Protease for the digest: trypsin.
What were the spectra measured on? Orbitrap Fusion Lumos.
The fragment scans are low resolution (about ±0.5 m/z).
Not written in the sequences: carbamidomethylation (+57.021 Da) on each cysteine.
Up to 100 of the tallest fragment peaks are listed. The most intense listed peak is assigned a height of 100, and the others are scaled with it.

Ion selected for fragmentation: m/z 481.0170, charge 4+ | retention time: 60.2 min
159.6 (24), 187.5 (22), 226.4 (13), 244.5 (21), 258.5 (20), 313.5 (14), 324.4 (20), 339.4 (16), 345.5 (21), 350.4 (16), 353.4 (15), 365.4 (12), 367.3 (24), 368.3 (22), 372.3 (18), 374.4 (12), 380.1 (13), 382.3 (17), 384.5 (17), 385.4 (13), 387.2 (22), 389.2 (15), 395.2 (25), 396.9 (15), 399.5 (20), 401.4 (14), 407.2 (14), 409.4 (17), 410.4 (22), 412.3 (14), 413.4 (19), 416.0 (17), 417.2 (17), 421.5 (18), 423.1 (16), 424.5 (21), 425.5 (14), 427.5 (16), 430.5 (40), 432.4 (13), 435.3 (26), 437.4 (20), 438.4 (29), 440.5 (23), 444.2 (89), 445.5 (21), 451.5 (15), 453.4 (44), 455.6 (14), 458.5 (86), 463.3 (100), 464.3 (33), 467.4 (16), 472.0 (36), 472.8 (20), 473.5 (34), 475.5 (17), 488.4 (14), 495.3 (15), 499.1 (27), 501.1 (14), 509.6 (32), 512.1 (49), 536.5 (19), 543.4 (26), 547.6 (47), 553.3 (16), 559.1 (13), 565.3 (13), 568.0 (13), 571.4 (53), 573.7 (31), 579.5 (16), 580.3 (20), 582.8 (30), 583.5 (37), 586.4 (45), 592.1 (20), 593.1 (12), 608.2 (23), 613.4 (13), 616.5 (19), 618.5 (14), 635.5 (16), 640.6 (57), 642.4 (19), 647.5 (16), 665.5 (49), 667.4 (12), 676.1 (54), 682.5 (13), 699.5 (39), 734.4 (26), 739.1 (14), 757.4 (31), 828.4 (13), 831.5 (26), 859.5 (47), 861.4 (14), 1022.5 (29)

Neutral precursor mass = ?
That works out to 1920.039 Da: (m/z − 1.00728) × 4.

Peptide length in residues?
It has 17 residues.

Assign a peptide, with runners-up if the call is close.
KTDILADAAYCILTKPK
Estimated probability: 0.99

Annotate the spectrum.
372.3: y(3), 430.5: y(7)++, 473.5: y(4), 512.1: y(8)++, 547.6: y(9)++, 553.3: b(5)-H2O, 571.4: b(5), 582.8: y(10)++, 586.4: y(5), 640.6: y(11)++, 642.4: b(6), 676.1: y(12)++, 682.5: y(6)-NH3, 699.5: y(6), 757.4: b(7), 828.4: b(8), 859.5: y(7), 1022.5: y(8)

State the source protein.
Hydroxysteroid dehydrogenase-like protein 2 (HSDL2, A0ABM5FRS7), residues 220 to 236.

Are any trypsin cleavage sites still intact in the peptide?
Missed sites: 1, after K1.

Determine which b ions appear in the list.
b5, b6, b7 and b8.